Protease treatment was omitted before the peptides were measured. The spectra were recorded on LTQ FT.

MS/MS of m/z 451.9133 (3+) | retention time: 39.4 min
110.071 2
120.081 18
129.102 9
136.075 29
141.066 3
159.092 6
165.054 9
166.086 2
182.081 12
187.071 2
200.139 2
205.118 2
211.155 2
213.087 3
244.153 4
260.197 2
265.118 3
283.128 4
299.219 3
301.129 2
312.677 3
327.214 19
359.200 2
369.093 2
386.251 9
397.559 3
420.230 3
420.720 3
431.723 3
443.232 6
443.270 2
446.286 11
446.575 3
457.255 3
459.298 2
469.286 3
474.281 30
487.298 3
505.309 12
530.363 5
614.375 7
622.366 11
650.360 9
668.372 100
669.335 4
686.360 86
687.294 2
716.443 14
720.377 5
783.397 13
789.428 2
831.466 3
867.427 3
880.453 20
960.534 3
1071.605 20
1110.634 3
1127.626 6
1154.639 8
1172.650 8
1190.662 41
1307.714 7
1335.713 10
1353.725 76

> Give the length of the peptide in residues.
Peptide length = 11 residues.

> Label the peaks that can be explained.
120.081 [b2-NH3 2+]; 136.075 [imm Y]; 182.081 [y1]; 213.087 [internal PD]; 265.118 [y2-H2O]; 283.128 [y2]; 299.219 [a3]; 327.214 [b3]; 386.251 [internal TRK]; 431.723 [y7-H2O 2+]; 446.286 [a4]; 457.255 [b4-NH3]; 474.281 [b4]; 487.298 [internal TRKT]; 650.360 [y5-H2O]; 668.372 [y5]; 669.335 [b6-NH3]; 686.360 [b6]; 783.397 [y6]; 880.453 [y7]; 1071.605 [b9]; 1154.639 [b10-H2O]; 1172.650 [b10]; 1353.725 [p]

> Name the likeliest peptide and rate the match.
RVAFPDTRKTY (confidence 99%)

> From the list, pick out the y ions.
y1, y2, y5, y6 and y7.

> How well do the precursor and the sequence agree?
A theoretical m/z of 451.9140 puts the error at -1.5 ppm.

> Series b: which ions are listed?
b3, b4, b6, b9 and b10.